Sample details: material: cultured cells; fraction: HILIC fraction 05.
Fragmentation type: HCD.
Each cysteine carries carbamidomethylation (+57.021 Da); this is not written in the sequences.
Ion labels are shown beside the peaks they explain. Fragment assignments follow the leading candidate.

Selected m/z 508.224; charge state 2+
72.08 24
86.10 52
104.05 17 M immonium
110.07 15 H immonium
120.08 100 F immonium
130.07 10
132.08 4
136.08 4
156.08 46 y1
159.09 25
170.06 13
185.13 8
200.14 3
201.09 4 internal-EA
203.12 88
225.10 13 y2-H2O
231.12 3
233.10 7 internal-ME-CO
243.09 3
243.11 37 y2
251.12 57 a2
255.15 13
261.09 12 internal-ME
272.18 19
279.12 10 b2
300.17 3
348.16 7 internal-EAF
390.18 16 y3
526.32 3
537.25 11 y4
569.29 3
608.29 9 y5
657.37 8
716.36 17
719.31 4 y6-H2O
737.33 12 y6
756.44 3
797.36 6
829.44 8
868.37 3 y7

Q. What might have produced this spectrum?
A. FMEAFFSH
Confidence: secure

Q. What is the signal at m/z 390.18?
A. Identity of m/z 390.18: y3 - the last 3 residues (FSH), charge 1+.

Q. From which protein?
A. Leucine-rich repeat-containing protein 41 (LRRC41, Q15345), residues 128 to 135.

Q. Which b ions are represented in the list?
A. b2.